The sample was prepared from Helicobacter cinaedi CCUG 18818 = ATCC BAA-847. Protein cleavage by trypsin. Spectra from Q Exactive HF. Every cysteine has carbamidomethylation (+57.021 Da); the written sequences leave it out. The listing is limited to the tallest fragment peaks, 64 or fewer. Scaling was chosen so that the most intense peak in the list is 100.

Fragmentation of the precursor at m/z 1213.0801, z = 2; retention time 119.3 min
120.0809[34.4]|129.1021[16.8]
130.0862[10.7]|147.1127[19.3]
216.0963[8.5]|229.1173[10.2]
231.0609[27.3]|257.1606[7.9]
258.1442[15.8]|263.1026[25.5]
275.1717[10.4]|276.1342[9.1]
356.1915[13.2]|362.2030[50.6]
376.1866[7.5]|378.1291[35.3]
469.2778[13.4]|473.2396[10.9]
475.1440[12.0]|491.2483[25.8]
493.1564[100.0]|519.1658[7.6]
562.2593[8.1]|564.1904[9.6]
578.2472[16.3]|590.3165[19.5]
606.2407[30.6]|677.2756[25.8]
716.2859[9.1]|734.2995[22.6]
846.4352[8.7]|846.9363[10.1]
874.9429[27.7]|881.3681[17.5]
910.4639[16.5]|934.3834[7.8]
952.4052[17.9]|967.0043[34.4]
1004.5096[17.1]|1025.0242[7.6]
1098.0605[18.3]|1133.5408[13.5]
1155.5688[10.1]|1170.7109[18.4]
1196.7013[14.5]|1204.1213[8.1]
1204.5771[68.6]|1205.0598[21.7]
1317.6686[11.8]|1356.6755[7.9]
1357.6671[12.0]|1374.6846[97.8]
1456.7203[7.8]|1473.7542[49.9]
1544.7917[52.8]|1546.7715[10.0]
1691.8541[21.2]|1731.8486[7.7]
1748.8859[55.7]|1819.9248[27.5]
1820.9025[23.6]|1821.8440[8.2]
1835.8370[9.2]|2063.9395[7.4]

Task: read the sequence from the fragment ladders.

Precursor neutral mass is 2424.146 Da (m/z 1213.0801, charge state 2+).

y series (read from the C-terminus; start 19.018, water plus a proton):
y1 147.1127: +128.0949 = K
y2 275.1717: +128.0590 = Q
y3 362.2030: +87.0313 = S
y4 491.2483: +129.0453 = E
y5 590.3165: +99.0682 = V
y ion 1004.5096: +414.1931 = a gap of unknown composition
y ion 1133.5408: +129.0312 = E
y ion 1204.5771: +71.0363 = A
y ion 1317.6686: +113.0915 = L/I
y ion 1374.6846: +57.0160 = G
y ion 1473.7542: +99.0696 = V
y ion 1544.7917: +71.0375 = A
y ion 1691.8541: +147.0624 = F
y ion 1748.8859: +57.0318 = G
y ion 1819.9248: +71.0389 = A
MH+ exceeds the last y ion by 605.23, corresponding to a gap of unknown composition

b-ion ladder, read starting at the N-terminus, from a single proton (1.007):
b2 231.0609: +230.0536 = tentatively D + D
b3 378.1291: +147.0682 = F
b4 493.1564: +115.0273 = D
b5 606.2407: +113.0843 = L/I
b6 677.2756: +71.0349 = A
b7 734.2995: +57.0239 = G
b8 881.3681: +147.0686 = F
b9 952.4052: +71.0371 = A
b ion 1835.8370: +883.4318 = a gap of unknown composition
b ion 2063.9395: +228.1025 = tentatively D + L/I, or E + V, or M + P, or N + N, order unknown
MH+ less water exceeds the last b ion by 343.20, corresponding to a gap of unknown composition

Partial sequence: <gap 230.0536>FDLAGFAVGLAE<gap 414.1931>VESQK. Each L may be isoleucine.

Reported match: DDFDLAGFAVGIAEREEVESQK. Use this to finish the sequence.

230.0536 = DD (calculated 230.054)
414.1931 = REE (calculated 414.186)
The peptide's calculated mass is 2424.144 Da.

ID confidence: 0.99
Fragment annotation: 147.1127: y1, 275.1717: y2, 362.2030: y3, 491.2483: y4, 590.3165: y5, 1004.5096: y8, 1133.5408: y9, 1204.5771: y10, 1317.6686: y11, 1374.6846: y12, 1473.7542: y13, 1544.7917: y14, 1691.8541: y15, 846.4352: y15^2, 1748.8859: y16, 874.9429: y16^2, 1819.9248: y17, 910.4639: y17^2, 967.0043: y18^2, 1098.0605: y20^2, 1155.5688: y21^2, 231.0609: b2, 378.1291: b3, 493.1564: b4, 606.2407: b5, 677.2756: b6, 734.2995: b7, 881.3681: b8, 952.4052: b9, 1835.8370: b17, 2063.9395: b19, 129.1021: y1-H2O, 130.0862: y1-NH3, 257.1606: y2-H2O, 258.1442: y2-NH3, 473.2396: y4-H2O, 1356.6755: y12-H2O, 1357.6671: y12-NH3, 1456.7203: y13-NH3, 1731.8486: y16-NH3, 475.1440: b4-H2O, 716.2859: b7-H2O, 934.3834: b9-H2O, 578.2472: a5, 216.0963: internal SQ, 229.1173: internal DL, 263.1026: internal DF, 276.1342: internal AGF, 376.1866: internal FDL, 120.0809: imm. F, 846.9363: y15^2 M+1